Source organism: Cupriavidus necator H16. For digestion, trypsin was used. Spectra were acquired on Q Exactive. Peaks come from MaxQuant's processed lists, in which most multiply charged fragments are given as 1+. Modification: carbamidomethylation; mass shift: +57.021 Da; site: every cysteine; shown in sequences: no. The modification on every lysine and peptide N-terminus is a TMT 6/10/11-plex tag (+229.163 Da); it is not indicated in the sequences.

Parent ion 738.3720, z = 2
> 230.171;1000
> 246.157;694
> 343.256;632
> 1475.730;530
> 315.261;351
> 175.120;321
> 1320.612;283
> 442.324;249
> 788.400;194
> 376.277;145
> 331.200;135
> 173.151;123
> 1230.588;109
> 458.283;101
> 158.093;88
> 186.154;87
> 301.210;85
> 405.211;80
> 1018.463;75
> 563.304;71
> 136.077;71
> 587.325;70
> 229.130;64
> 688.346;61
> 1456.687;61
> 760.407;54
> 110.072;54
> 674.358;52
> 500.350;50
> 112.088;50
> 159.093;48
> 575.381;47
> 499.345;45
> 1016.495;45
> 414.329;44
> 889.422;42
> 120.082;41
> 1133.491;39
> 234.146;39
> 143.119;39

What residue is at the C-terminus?
R (arginine).

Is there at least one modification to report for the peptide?
No, none to report.

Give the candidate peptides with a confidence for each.
1. LDESNPMVDAR, 0.99

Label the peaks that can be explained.
- immonium R-NH3, 112.09
- y_1-NH3, 158.09
- y_1, 175.12
- y_2-NH3, 229.13
- tag ion, 230.17
- y_2, 246.16
- a_1, 315.26
- b_1, 343.26
- b_2, 458.28
- b_3, 587.33
- b_4, 674.36
- y_6, 688.35
- a_5, 760.41
- b_5, 788.40
- y_8, 889.42
- b_7, 1016.50
- y_9, 1018.46
- y_10, 1133.49
- b_9, 1230.59
- prec, 1475.73

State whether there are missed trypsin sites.
Missed sites: 0.

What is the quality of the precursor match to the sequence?
The theoretical m/z is 738.3717, which gives an error of +0.4 ppm.

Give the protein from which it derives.
CpaF family protein (cpaF2, Q0K4T6), residues 148 to 158.